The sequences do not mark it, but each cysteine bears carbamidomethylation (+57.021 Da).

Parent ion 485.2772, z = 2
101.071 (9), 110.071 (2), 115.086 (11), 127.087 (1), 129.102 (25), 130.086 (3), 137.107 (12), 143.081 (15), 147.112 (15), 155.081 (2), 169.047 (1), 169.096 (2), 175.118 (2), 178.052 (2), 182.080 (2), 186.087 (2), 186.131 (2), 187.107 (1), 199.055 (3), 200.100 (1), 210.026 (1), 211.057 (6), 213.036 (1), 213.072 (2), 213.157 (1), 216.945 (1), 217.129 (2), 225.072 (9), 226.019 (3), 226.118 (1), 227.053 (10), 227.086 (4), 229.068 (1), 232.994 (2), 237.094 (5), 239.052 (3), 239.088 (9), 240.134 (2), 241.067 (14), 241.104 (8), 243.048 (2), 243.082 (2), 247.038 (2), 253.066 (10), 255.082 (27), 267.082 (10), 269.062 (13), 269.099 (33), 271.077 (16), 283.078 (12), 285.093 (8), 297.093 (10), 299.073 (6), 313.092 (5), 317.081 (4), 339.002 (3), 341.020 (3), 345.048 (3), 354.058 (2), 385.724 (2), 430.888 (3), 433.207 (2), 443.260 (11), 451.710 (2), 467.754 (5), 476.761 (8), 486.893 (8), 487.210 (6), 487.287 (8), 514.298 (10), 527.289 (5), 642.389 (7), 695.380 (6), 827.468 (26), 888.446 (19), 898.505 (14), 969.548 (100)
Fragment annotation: 147.112 y(1)+ +K | 443.260 y(4)+ +PAQ | 514.298 y(5)+ +A | 642.389 y(6)+ +K | 385.724 y(7)++ +Q | 827.468 y(8)+ +G | 898.505 y(9)+ +A | 143.081 b(2)+ +AA | 200.100 b(3)+ +G | 527.289 b(6)+ +QKA | 695.380 b(8)+ +PA | 129.102 y(1)-H2O+ | 130.086 y(1)-NH3+ | 115.086 a(2)+ | 476.761 precursor-NH3++ | 969.548 precursor+ | 240.134 int. APA | 101.071 Q immonium
Leading candidate: AAGQKAPAQK 99%
Error: -0.5 ppm | Bonds covered: 8 of 9 | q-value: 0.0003 | Measured neutral mass: 968.540 Da | Residues whose order the peaks leave open: P7-A8

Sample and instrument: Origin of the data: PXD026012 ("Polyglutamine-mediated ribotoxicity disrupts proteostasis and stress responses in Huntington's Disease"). Species in the dataset: Homo sapiens and Mus musculus. Polysome or detergent-resistant aggregate proteins precipitated with methanol-chloroform, reduced, alkylated and trypsin digested in urea. Peptides were separated by nanoLC on a C18 EASY-Spray column and analysed by data-dependent MS/MS on a Q Exactive Plus or Orbitrap Elite. Protease used: trypsin. The software merged each recognised isotope cluster into one peak at charge 1.